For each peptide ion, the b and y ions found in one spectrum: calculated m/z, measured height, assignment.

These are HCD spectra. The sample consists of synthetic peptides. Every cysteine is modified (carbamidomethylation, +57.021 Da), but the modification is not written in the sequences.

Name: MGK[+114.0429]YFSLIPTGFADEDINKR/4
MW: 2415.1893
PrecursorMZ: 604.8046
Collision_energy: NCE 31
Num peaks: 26
175.119 3 y_1
387.709 2 y_6++
417.257 3 y_3
431.207 2 b_3
445.222 1 y_7++
454.893 27 y_12+++
471.231 2 b_7++
480.741 3 y_8++
530.341 4 y_4
554.275 3 y_9++
582.786 16 y_10++
594.270 2 b_4
633.310 19 y_11++
645.368 3 y_5
681.836 100 y_12++
738.378 5 y_13++
741.339 3 b_5
774.410 6 y_6
828.371 5 b_6
889.437 7 y_7
941.455 27 b_7
960.474 10 y_8
1054.539 4 b_8
1107.543 2 y_9
1164.564 7 y_10
1265.612 3 y_11

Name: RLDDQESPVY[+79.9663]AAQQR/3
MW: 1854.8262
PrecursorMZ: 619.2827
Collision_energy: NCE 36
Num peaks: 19
175.119 18 y_1
270.192 3 b_2
303.178 4 y_2
314.656 3 b_5++
385.219 14 b_3
431.236 15 y_3
458.208 3 y_7++
500.246 38 b_4
502.273 23 y_4
506.734 71 y_8++
573.310 40 y_5
628.305 23 b_5
757.348 43 b_6
816.340 100 y_6
844.380 51 b_7
915.408 31 y_7
1012.461 46 y_8
1040.501 14 b_9
1099.493 4 y_9

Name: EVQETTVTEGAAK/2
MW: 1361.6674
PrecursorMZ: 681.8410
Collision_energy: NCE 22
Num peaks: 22
147.113 6 y_1
218.150 12 y_2
229.118 17 b_2
289.187 4 y_3
346.208 16 y_4
357.177 24 b_3
439.235 2 y_9++
475.251 14 y_5
486.219 15 b_4
567.786 100 y_11++
576.299 72 y_6
587.267 12 b_5
617.320 5 y_12++
675.367 44 y_7
688.315 4 b_6
776.415 69 y_8
787.383 4 b_7
877.463 64 y_9
888.431 2 b_8
1006.505 53 y_10
1134.564 23 y_11
1145.532 2 b_11

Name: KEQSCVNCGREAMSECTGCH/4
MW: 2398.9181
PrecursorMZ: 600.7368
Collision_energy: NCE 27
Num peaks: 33
156.077 48 y_1
187.068 6 y_3++
237.592 7 y_4++
258.145 2 b_2
316.107 9 y_2
317.137 3 b_5++
317.607 28 y_5++
366.671 3 b_6++
373.129 37 y_3
382.129 2 y_6++
386.203 5 b_3
423.692 4 b_7++
425.645 10 y_7++
473.235 3 b_4
473.875 3 b_12+++
474.177 55 y_4
503.708 5 b_8++
546.566 4 b_14+++
633.266 27 b_5
634.207 63 y_5
674.790 11 b_11++
697.766 12 y_12++
710.309 78 b_12++
732.334 17 b_6
763.250 12 y_6
775.829 100 b_13++
777.781 13 y_13++
819.345 45 b_14++
834.803 25 y_14++
846.377 4 b_7
850.282 19 y_7
883.866 53 b_15++
963.882 5 b_16++

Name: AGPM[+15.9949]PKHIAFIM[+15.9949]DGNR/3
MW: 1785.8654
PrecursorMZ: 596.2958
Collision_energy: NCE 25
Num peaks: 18
346.183 18 y_3
361.169 18 y_6++
368.184 18 b_7++
373.154 18 b_4
424.726 45 b_8++
434.703 18 y_7++
460.245 100 b_9++
461.210 18 y_4
526.763 9 y_9++
533.779 73 b_10++
590.321 36 b_11++
608.246 73 y_5
663.839 9 b_12++
707.867 27 y_12++
721.330 45 y_6
735.361 18 b_7
868.398 55 y_7
939.435 36 y_8

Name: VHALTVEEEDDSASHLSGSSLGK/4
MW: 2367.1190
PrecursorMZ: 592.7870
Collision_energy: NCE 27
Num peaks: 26
147.113 13 y_1
204.134 9 y_2
237.135 10 b_2
308.172 9 b_3
375.711 6 b_7++
421.256 9 b_4
440.232 6 b_8++
443.243 4 y_9++
486.759 20 y_10++
522.303 43 b_5
548.304 12 y_6
565.794 35 y_12++
621.372 45 b_6
623.307 39 y_13++
635.336 17 y_7
680.821 100 y_14++
745.342 66 y_15++
748.420 7 y_8
750.414 39 b_7
809.863 50 y_16++
810.860 21 b_15++
874.384 17 y_17++
879.457 17 b_8
972.511 6 y_10
1008.500 5 b_9
1043.548 5 y_11

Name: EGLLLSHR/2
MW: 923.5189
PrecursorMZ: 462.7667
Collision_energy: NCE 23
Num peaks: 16
175.119 11 y_1
187.071 19 b_2
256.651 3 y_4++
300.155 43 b_3
312.178 13 y_2
313.193 17 y_5++
369.735 20 y_6++
398.245 23 y_7++
399.210 95 y_3
413.239 16 b_4
512.294 100 y_4
526.324 6 b_5
625.378 65 y_5
738.462 6 y_6
750.414 3 b_7
795.484 3 y_7

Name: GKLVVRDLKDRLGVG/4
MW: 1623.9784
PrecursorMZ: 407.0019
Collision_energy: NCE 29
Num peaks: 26
175.108 10 y_2
186.124 82 b_2
299.208 20 b_3
327.227 4 b_6++
372.722 22 y_7++
375.564 6 b_10+++
384.740 94 b_7++
427.598 10 b_11+++
429.264 100 y_8++
441.282 4 b_8++
442.933 12 y_12+++
465.293 8 b_12+++
480.628 84 y_13+++
484.300 86 b_13+++
501.314 14 y_5
505.329 2 b_9++
517.323 20 b_14+++
562.843 20 b_10++
564.828 2 y_10++
614.362 47 y_11++
616.341 57 y_6
663.896 27 y_12++
697.436 2 b_12++
725.946 16 b_13++
744.436 12 y_7
768.473 10 b_7

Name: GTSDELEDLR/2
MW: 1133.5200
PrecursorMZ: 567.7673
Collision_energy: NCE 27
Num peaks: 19
159.076 49 b_2
175.119 14 y_1
246.108 2 b_3
288.203 84 y_2
323.182 1 y_5++
361.135 10 b_4
387.703 2 y_6++
403.230 37 y_3
488.733 13 y_8++
490.178 11 b_5
532.273 94 y_4
539.257 6 y_9++
603.262 5 b_6
645.357 100 y_5
732.305 1 b_7
774.399 57 y_6
847.332 2 b_8
889.426 53 y_7
976.458 94 y_8